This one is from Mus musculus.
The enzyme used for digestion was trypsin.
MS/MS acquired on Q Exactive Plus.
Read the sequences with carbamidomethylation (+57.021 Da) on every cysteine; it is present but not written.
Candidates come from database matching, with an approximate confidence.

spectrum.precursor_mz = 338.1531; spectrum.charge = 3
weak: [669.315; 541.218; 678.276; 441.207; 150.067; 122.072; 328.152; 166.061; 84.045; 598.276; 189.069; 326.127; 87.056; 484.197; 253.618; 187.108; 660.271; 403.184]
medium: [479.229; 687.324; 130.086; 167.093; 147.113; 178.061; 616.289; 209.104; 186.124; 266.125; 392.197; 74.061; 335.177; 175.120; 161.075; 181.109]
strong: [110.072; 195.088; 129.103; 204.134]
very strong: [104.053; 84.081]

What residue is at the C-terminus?
Lysine, i.e. K.

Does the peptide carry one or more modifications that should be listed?
No reportable modification.

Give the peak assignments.
147.113 is y1, 74.061 is y1^2, 204.134 is y2, 335.177 is y3, 392.197 is y4, 479.229 is y5, 616.289 is y6, 687.324 is y7, 441.207 is y9^2, 189.069 is b2, 326.127 is b3, 678.276 is b7, 129.103 is y1-H2O, 130.086 is y1-NH3, 186.124 is y2-H2O, 187.108 is y2-NH3, 598.276 is y6-H2O, 669.315 is y7-H2O, 660.271 is b7-H2O, 161.075 is a2, 167.093 is GH-CO internal, 181.109 is HA-CO internal, 195.088 is GH internal, 209.104 is HA internal, 266.125 is GHA internal, 403.184 is GHAH internal, 84.081 is imm(K-NH3), 104.053 is imm(M), 110.072 is imm(H)

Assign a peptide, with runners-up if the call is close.
* MGHAHSGMGK (high)